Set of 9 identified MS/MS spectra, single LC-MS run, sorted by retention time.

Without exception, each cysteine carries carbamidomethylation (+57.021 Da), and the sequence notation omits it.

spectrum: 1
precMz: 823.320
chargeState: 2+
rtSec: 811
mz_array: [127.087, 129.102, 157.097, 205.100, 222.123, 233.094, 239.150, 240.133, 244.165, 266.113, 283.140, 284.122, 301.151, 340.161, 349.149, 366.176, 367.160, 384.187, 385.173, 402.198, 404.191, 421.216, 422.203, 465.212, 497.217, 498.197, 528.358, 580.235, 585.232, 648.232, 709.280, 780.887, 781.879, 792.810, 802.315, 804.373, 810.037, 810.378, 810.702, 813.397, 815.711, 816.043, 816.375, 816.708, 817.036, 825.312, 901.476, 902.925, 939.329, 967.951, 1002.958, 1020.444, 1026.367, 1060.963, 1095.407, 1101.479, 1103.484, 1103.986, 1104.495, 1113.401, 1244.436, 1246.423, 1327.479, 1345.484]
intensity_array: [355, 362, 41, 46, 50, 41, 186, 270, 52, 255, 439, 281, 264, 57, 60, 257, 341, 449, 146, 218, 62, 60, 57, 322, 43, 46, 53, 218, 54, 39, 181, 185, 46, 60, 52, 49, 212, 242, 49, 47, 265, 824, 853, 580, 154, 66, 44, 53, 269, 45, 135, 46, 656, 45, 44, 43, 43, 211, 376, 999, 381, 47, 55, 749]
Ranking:
1. [+43.0058]-EKTMSSDDEDCSAK: 99%
Peaks accounted for:
  129.102 y1-H2O
  205.100 internal-TM-CO
  233.094 internal-TM
  283.140 b2-H2O
  284.122 b2-NH3
  301.151 b2
  384.187 b3-H2O
  385.173 b3-NH3
  402.198 b3
  465.212 y4
  580.235 y5
  709.280 y6
  939.329 y8
  1026.367 y9
  1113.401 y10
  1244.436 y11
  1327.479 y12-H2O
  1345.484 y12

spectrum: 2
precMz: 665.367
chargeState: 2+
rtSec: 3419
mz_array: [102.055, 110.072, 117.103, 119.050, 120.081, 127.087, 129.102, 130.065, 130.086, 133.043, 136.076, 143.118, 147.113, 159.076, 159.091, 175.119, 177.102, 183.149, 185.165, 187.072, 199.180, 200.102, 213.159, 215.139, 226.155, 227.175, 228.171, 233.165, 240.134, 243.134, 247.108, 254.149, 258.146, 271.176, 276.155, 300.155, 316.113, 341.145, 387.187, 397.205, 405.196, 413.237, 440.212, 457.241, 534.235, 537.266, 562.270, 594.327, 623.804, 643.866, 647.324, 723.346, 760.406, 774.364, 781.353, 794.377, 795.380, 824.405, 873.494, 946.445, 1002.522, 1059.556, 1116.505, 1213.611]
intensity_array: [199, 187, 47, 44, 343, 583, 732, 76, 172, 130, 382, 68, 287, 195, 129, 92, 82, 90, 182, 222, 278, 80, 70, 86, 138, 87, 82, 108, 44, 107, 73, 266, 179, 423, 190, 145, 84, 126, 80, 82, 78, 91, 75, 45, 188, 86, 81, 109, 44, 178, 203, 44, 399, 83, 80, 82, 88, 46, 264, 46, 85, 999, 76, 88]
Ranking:
1. [+43.0058]-VKGEILLEEEK: 99%
Peaks accounted for:
  102.055 imm(E)
  129.102 y1-H2O
  130.086 y1-NH3
  147.113 y1
  254.149 b2-NH3
  258.146 y2-H2O
  271.176 b2
  276.155 y2
  300.155 internal-GEI
  387.187 y3-H2O
  405.196 y3
  413.237 internal-GEIL
  440.212 b4-NH3
  457.241 b4
  534.235 y4
  594.327 y10 2+
  647.324 y5
  760.406 y6
  873.494 y7
  1002.522 y8
  1059.556 y9

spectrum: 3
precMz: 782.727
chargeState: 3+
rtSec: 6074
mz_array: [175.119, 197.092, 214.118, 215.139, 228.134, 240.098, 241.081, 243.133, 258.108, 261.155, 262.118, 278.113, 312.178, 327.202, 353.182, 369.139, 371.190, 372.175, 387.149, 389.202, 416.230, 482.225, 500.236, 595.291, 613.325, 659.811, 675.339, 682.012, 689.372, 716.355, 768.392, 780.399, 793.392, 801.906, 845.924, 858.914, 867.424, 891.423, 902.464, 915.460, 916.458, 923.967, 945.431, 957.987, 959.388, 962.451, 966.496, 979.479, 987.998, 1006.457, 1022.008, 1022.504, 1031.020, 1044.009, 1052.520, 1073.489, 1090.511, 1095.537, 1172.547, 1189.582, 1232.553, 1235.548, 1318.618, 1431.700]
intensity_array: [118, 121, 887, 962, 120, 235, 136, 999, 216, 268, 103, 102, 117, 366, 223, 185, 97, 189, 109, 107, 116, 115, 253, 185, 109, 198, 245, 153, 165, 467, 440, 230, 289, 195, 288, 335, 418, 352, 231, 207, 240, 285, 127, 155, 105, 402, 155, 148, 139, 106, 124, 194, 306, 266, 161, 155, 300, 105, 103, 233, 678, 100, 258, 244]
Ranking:
1. LEEQLMK[+43.0058]LEVQATDREENK: 99%
Peaks accounted for:
  215.139 a2
  228.134 internal-VQ
  240.098 internal-EQ-H2O
  243.133 b2
  258.108 internal-EQ
  261.155 y2
  353.182 internal-EQL-H2O
  369.139 internal-EEQ-H2O
  371.190 internal-EQL
  372.175 b3
  387.149 internal-EEQ
  416.230 internal-LMK[+43.0058]
  482.225 b4-H2O
  500.236 b4
  595.291 y10 2+
  613.325 b5
  659.811 y11 2+
  675.339 y5
  716.355 y12 2+
  793.392 y13-NH3 2+
  801.906 y13 2+
  858.914 y14-NH3 2+
  867.424 y14 2+
  891.423 y7
  915.460 b7
  916.458 b7 isotope
  923.967 y15 2+
  945.431 y8-NH3
  962.451 y8
  979.479 y16-NH3 2+
  987.998 y16 2+
  1044.009 y17-NH3 2+
  1052.520 y17 2+
  1073.489 y9-NH3
  1090.511 y9
  1172.547 y10-NH3
  1189.582 y10
  1318.618 y11
  1431.700 y12

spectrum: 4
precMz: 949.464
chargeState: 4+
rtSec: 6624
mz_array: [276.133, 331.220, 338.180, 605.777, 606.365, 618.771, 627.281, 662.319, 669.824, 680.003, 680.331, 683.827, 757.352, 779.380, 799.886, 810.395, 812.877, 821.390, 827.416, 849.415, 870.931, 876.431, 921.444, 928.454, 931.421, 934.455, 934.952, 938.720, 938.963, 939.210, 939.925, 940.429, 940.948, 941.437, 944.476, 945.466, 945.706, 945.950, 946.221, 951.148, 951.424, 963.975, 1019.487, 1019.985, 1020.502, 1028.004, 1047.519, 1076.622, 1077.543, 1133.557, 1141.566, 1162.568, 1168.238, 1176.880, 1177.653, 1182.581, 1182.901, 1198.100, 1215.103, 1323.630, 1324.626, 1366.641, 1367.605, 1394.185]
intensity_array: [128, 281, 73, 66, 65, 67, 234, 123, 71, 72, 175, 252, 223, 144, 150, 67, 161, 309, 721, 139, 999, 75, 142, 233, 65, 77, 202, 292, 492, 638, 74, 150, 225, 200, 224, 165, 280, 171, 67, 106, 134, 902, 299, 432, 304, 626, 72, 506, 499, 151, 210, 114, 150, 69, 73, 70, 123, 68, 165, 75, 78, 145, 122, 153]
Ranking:
1. [+43.0058]-LHSFESHKDEIFQVQWSPHNETILASSGTDRR: 90%
Peaks accounted for:
  276.133 internal-FQ
  331.220 y2
  618.771 b10-NH3 2+
  627.281 b10 2+
  683.827 b11 2+
  757.352 b12 2+
  810.395 y21 3+
  812.877 b13-NH3 2+
  821.390 b13 2+
  827.416 y15 2+
  849.415 y8
  870.931 b14 2+
  934.952 b15 2+
  944.476 y9-H2O
  945.466 y9-NH3
  963.975 y17 2+
  1019.487 b16-NH3 2+
  1019.985 b16-NH3 2+ isotope
  1028.004 b16 2+
  1077.543 y19 2+
  1141.566 y20 2+
  1215.103 y21 2+
  1366.641 b11

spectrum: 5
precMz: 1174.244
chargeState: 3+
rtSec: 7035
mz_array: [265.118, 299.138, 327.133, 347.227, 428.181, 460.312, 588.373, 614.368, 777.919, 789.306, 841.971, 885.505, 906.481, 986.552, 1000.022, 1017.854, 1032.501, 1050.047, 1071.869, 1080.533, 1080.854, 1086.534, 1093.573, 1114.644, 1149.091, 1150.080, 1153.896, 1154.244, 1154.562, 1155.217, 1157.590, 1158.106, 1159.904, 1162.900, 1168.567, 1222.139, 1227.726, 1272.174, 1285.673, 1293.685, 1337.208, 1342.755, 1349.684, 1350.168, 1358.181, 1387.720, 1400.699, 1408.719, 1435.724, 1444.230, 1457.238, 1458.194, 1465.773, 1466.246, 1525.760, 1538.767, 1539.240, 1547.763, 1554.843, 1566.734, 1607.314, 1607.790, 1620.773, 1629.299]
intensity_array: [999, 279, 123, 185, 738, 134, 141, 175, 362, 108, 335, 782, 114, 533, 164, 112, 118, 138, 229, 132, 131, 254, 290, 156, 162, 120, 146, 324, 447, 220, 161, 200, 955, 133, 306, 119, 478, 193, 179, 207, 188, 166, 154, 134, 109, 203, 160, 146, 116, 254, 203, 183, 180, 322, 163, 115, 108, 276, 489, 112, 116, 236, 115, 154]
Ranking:
1. TYYYNTETK[+43.0058]QSTWEKPDDLKTPAEQLLSK: 98%
Peaks accounted for:
  265.118 b2
  299.138 internal-YY-CO
  327.133 internal-YY
  347.227 y3
  428.181 b3
  460.312 y4
  588.373 y5
  614.368 y11 2+
  777.919 y14 2+
  789.306 b6-NH3
  841.971 y15 2+
  885.505 y8
  906.481 y16 2+
  986.552 y9
  1050.047 y18 2+
  1093.573 y19 2+
  1114.644 y10
  1149.091 y20-NH3 2+
  1157.590 y20 2+
  1168.567 precursor-NH3 3+
  1227.726 y11
  1293.685 y22 2+
  1342.755 y12
  1349.684 y23-NH3 2+
  1358.181 y23 2+
  1408.719 y24 2+
  1457.238 y25-NH3 2+
  1458.194 b24-H2O 2+
  1538.767 y26-NH3 2+
  1554.843 y14

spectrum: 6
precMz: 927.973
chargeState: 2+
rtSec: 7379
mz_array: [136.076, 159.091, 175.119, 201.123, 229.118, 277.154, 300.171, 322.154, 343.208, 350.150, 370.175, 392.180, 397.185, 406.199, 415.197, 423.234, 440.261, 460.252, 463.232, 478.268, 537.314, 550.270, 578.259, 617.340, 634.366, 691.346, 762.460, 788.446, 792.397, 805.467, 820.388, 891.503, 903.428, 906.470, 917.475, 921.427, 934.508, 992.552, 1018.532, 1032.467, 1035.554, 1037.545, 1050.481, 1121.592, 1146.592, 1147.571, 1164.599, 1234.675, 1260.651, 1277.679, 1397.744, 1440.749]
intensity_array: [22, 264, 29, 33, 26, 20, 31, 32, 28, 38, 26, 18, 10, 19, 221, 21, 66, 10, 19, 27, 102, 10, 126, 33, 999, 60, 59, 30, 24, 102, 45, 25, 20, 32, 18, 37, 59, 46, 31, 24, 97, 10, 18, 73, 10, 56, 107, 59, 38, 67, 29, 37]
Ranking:
1. DLWYLETEK[+43.0058]PPPPAR: 99%
Peaks accounted for:
  136.076 imm(Y)
  159.091 imm(W)
  175.119 y1
  201.123 a2
  229.118 b2
  277.154 internal-YL
  300.171 internal-LW
  322.154 internal-WY-CO
  343.208 y3
  350.150 internal-WY
  397.185 b3-H2O
  406.199 internal-YLE
  415.197 b3
  423.234 y4-NH3
  440.261 y4
  460.252 internal-PPPPA
  463.232 internal-LWY
  537.314 y5
  550.270 a4
  578.259 b4
  617.340 y6-NH3
  634.366 y6
  691.346 b5
  788.446 y7-NH3
  792.397 a6
  805.467 y7
  820.388 b6
  903.428 b7-H2O
  917.475 y8-NH3
  921.427 b7
  934.508 y8
  1018.532 y9-NH3
  1032.467 b8-H2O
  1035.554 y9
  1050.481 b8
  1146.592 y10-H2O
  1147.571 y10-NH3
  1164.599 y10
  1260.651 y11-NH3
  1277.679 y11
  1440.749 y12

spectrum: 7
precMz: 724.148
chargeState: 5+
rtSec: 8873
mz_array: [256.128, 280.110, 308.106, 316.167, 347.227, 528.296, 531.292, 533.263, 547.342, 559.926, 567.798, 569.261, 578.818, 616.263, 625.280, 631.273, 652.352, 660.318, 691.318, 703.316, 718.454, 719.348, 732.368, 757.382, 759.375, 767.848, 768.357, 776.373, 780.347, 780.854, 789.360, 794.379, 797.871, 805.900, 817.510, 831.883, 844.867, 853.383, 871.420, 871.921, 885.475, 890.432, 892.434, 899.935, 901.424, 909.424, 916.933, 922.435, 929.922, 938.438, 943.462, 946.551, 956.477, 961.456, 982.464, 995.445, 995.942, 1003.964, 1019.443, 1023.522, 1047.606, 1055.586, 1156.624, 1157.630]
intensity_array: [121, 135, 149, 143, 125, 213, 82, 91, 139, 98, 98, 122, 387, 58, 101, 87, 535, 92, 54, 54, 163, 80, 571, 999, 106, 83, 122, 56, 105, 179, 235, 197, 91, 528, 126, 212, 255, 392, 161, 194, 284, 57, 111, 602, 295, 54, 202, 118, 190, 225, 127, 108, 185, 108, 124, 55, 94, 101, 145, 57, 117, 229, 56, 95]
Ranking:
1. [+43.0058]-KEGSTHNWQHITDQIGMFCFTGLKPEQVER: 90%
Peaks accounted for:
  280.110 internal-FC-CO
  308.106 internal-FC
  528.296 y9 2+
  531.292 y4
  569.261 b14 3+
  578.818 y10 2+
  616.263 b10-NH3 2+
  652.352 y11 2+
  660.318 y5
  732.368 y12 2+
  757.382 y6
  780.347 b13-H2O 2+
  780.854 b13-NH3 2+
  789.360 b13 2+
  805.900 y13 2+
  844.867 b14-NH3 2+
  853.383 b14 2+
  871.420 y14 2+
  871.921 y14 2+ isotope
  885.475 y7
  899.935 y15 2+
  901.424 b15-NH3 2+
  929.922 b16-NH3 2+
  938.438 b16 2+
  956.477 y16 2+
  995.445 b17-NH3 2+
  995.942 b17-NH3 2+ isotope
  1003.964 b17 2+
  1055.586 y9
  1156.624 y10

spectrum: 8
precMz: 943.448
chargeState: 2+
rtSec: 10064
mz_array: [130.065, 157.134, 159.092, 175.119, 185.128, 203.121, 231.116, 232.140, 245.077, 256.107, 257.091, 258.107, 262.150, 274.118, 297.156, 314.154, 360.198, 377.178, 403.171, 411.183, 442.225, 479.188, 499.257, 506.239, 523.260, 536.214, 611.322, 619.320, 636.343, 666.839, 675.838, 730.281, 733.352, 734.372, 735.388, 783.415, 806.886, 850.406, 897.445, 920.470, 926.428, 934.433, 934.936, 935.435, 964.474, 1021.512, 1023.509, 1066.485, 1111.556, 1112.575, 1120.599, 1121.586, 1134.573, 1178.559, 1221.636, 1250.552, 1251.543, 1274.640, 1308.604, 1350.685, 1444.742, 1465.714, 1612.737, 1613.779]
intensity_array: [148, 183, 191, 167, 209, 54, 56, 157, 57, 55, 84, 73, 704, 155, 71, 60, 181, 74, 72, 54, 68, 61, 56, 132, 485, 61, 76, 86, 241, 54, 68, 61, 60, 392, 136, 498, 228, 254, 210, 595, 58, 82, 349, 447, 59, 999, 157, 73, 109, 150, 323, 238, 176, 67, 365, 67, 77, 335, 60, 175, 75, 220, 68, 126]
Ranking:
1. WSFDETVTHFIYQGR: 99%
Peaks accounted for:
  159.092 imm(W)
  175.119 y1
  232.140 y2
  245.077 internal-DE
  256.107 b2-H2O
  274.118 b2
  360.198 y3
  403.171 b3-H2O
  506.239 y4-NH3
  523.260 y4
  536.214 b4
  611.322 y10 2+
  619.320 y5-NH3
  636.343 y5
  666.839 y11-H2O 2+
  675.838 y11 2+
  733.352 y12 2+
  783.415 y6
  806.886 y13 2+
  850.406 y14 2+
  920.470 y7
  934.433 precursor-H2O 2+
  934.936 precursor-NH3 2+
  935.435 precursor-NH3 2+ isotope
  1021.512 y8
  1120.599 y9
  1221.636 y10
  1250.552 b10
  1350.685 y11
  1465.714 y12

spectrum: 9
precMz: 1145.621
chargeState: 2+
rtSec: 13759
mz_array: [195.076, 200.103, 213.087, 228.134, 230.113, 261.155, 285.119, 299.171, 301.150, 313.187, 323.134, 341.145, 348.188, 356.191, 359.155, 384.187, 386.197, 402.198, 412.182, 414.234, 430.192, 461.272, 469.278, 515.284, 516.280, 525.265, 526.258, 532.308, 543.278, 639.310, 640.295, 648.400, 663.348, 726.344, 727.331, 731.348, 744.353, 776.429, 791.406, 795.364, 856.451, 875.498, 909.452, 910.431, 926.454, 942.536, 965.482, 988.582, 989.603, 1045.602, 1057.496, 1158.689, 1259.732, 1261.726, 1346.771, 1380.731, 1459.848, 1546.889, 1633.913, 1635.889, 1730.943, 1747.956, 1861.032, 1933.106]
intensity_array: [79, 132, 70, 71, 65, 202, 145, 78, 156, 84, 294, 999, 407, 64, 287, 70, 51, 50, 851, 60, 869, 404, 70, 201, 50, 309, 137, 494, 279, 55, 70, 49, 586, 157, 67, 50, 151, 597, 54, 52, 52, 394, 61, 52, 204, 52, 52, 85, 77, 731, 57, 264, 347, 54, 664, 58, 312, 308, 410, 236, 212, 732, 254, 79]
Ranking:
1. ETQAINSSLSTLGLVIMALSNK: 99%
Peaks accounted for:
  200.103 internal-QA
  213.087 b2-H2O
  228.134 internal-IN
  230.113 internal-TQ
  261.155 y2
  299.171 internal-AIN
  301.150 internal-TQA
  313.187 internal-QAI
  341.145 b3-H2O
  348.188 y3
  359.155 b3
  402.198 a4
  412.182 b4-H2O
  414.234 internal-TQAI
  430.192 b4
  461.272 y4
  515.284 y5-NH3
  525.265 b5-H2O
  532.308 y5
  543.278 b5
  639.310 b6-H2O
  640.295 b6-NH3
  663.348 y6
  726.344 b7-H2O
  727.331 b7-NH3
  744.353 b7
  776.429 y7
  875.498 y8
  926.454 b9-H2O
  988.582 y9
  1045.602 y10
  1158.689 y11
  1259.732 y12
  1346.771 y13
  1459.848 y14
  1546.889 y15
  1633.913 y16
  1730.943 y17-NH3
  1747.956 y17
  1861.032 y18

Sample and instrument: Organism(s): Homo sapiens. Digestion protease: trypsin. Fragmented by HCD.